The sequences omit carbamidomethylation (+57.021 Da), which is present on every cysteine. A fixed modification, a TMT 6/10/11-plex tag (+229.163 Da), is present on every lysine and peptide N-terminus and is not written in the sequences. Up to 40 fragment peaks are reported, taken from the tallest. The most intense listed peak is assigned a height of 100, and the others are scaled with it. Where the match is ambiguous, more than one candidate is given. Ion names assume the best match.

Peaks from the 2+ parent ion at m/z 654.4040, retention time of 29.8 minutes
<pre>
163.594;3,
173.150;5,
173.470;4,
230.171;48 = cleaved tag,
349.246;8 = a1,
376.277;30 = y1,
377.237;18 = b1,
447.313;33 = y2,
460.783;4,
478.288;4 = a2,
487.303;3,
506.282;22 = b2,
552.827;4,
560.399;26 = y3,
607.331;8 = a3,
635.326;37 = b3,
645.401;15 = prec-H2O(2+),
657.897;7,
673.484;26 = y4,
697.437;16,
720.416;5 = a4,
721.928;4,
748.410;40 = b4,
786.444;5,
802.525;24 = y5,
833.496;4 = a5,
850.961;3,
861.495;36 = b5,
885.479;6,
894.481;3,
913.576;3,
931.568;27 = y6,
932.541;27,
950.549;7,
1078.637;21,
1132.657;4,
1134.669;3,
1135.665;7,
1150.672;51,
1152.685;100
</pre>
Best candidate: FEELLAK (prob. 99%)
Monoisotopic mass: 1306.7902 Da
Precursor mass error: +2.5 ppm
Measured neutral mass: 1306.793 Da
Stretches of unproven order: none

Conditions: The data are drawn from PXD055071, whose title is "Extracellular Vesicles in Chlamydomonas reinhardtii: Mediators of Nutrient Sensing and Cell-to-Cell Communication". Derived from Chlamydomonas reinhardtii. Sample conditions: material: extracellular vesicles from culture medium. Peptides were produced with trypsin as the protease. The instrument was Orbitrap Fusion, and the fragmentation method was HCD.